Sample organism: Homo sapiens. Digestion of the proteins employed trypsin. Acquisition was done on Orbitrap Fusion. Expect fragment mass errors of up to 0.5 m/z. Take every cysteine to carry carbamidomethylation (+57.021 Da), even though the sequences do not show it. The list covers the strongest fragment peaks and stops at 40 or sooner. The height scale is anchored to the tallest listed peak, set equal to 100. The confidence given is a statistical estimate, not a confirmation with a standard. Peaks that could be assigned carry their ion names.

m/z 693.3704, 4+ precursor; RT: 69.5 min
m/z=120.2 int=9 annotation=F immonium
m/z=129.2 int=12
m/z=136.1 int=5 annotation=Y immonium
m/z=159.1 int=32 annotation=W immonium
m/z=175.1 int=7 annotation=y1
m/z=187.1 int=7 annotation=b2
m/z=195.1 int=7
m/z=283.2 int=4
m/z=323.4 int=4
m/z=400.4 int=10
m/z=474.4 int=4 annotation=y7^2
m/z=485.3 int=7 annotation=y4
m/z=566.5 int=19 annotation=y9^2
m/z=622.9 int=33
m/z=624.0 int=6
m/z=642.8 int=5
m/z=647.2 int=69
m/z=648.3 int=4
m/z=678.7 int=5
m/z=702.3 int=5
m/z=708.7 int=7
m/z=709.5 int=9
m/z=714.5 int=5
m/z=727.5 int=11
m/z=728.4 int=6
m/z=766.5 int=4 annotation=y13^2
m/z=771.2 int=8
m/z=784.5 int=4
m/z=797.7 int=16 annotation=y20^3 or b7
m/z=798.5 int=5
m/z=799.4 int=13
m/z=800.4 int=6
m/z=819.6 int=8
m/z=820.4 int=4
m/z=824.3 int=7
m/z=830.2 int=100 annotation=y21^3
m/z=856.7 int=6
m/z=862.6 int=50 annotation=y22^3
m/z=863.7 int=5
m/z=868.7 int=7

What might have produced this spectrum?
- SVPPFLRTHGFDGLDLAWLYPGRR - almost certain

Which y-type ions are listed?
y1, y4, y7, y9, y13, y21 and y22.

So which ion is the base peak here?
The ion observed at m/z 830.2 is y21^3. It represents the last 21 residues (PFLRTHGFDGLDLAWLYPGRR), charge 3+.

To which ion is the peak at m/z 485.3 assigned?
The ion at m/z 485.3 is y4, corresponding to the last 4 residues (PGRR), charge 1+.